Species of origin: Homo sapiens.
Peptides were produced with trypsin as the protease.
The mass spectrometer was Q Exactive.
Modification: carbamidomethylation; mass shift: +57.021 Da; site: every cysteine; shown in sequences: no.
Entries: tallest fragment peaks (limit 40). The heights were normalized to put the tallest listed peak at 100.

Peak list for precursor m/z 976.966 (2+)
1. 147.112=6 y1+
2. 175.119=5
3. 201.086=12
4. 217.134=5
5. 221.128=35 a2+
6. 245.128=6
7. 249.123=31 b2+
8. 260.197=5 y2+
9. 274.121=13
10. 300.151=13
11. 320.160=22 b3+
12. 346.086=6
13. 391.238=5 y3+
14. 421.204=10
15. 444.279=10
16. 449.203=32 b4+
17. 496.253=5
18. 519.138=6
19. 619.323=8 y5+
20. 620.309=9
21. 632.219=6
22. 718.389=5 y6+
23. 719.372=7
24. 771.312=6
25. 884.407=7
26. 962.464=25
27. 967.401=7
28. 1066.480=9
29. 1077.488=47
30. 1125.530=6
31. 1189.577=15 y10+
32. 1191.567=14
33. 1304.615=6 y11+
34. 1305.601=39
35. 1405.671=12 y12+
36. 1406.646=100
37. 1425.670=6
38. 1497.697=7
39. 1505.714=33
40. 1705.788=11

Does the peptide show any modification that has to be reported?
No modifications to list.

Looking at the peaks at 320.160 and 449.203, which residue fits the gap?
With a residue mass of 129.043, glutamate (E) matches the gap of 129.043.

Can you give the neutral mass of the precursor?
1951.917 Da. Working: subtract the proton mass 1.00728 from the m/z, then multiply by 2.

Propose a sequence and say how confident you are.
1) TFAEVTDLDNEVNNMLK (confidence 0.98)

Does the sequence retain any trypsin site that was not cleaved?
Count: 0.

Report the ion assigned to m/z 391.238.
Ion y3+ is the peak at m/z 391.238: the last 3 residues (MLK), charge 1+.